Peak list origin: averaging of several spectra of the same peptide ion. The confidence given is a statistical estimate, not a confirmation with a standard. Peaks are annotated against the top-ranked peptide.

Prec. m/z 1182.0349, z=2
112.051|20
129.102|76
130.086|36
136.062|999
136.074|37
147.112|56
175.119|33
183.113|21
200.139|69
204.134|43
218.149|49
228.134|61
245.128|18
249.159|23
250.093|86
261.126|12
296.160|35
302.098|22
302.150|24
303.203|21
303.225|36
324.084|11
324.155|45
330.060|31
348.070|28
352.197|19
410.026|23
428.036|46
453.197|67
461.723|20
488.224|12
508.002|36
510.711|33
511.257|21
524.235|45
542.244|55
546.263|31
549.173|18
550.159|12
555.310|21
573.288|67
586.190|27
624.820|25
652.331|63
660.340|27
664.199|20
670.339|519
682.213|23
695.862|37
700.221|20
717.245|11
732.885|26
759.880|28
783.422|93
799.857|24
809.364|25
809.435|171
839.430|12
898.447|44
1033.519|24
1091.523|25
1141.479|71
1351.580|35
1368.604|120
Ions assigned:
147.112 → y1 +K
218.149 → y2 +A
573.288 → y5 +PEE
670.339 → y6 +P
783.422 → y7 +L
898.447 → y8 +D
1141.479 → y9 +Y(ph)
1368.604 → y11 +NL
129.102 → y1-18
130.086 → y1-17
200.139 → y2-18
652.331 → y6-18
1351.580 → y11-17
324.155 → int. PPE
453.197 → int. PPEE
524.235 → int. PPEEA
586.190 → int. NLY(ph)D
136.074 → immonium Y
Ranked matches:
* IHPGEAM(ox)DKNLY(ph)DLPPEEAK: fairly high
Molecular formula: C100H156N25O37PS | Calculated mass: 2362.0552 Da | From protein: Glutamine synthetase (glnA, P0A9C5) | Protein positions: 387-406 | Organism: Escherichia coli | Residues the ladder does not order: I1-K9, N10-L11, P16-E18

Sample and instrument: Species: Escherichia coli. The experiment used HCD for fragmentation.